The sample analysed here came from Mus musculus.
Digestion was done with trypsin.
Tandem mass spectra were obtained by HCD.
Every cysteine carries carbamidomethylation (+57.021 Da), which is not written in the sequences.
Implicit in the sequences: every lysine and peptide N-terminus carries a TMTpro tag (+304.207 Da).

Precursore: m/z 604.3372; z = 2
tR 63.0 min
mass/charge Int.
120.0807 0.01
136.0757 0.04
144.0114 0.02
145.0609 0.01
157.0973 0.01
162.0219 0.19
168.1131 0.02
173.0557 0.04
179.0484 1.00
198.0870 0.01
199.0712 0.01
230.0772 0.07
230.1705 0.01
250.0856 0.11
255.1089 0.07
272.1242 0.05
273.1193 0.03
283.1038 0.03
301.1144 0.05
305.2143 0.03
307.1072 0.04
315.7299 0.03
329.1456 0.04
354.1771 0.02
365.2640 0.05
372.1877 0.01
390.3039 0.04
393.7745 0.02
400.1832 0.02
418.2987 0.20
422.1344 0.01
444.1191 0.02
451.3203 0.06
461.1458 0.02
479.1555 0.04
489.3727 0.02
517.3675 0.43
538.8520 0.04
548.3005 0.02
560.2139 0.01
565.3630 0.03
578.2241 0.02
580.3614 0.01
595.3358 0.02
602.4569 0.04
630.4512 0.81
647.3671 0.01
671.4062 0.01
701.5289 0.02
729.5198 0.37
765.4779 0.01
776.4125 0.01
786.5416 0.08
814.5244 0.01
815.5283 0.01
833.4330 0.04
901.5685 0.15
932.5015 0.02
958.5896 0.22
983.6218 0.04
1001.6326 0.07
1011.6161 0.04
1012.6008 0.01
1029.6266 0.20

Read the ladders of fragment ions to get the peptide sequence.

The 2+ precursor at m/z 604.3372 corresponds to a neutral mass of 1206.660 Da.

The y series is read from the C-terminus and starts from water plus a proton (19.018):
y1 179.0484: +160.0306 = C(+57.02)
y2 250.0856: +71.0372 = A
y3 307.1072: +57.0216 = G
y4 422.1344: +115.0272 = D
y5 479.1555: +57.0211 = G
y6 578.2241: +99.0686 = V
What remains between the final y ion and the whole peptide (MH+)? 629.44 = unidentified residues

b ions in order from the N-terminus, measured from a proton (1.007):
b1 418.2987: +417.2914 = L/I with the terminal +304.21
b2 517.3675: +99.0688 = V
b3 630.4512: +113.0837 = L/I
b4 729.5198: +99.0686 = V
b5 786.5416: +57.0218 = G
b6 901.5685: +115.0269 = D
b7 958.5896: +57.0211 = G
b8 1029.6266: +71.0370 = A
From the final b ion to the full peptide (MH+, water subtracted): 160.03 = C(+57.02)

LVIVGDGAC matches; calculated mass 1206.660 Da. Telling L from I takes more than these masses.

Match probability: 99%
Fragment matches: 179.0484 = y1, 250.0856 = y2, 307.1072 = y3, 422.1344 = y4, 479.1555 = y5, 578.2241 = y6, 418.2987 = b1, 517.3675 = b2, 630.4512 = b3, 729.5198 = b4, 786.5416 = b5, 901.5685 = b6, 958.5896 = b7, 1029.6266 = b8, 461.1458 = y5-H2O, 560.2139 = y6-H2O, 1011.6161 = b8-H2O, 390.3039 = a1, 489.3727 = a2, 602.4569 = a3, 701.5289 = a4, 1001.6326 = a8, 595.3358 = p-H2O^2, 145.0609 = int(GD-CO), 157.0973 = int(VG), 173.0557 = int(GD), 230.0772 = int(GDG), 272.1242 = int(VGD), 301.1144 = int(GDGA), 329.1456 = int(VGDG), 305.2143 = whole tag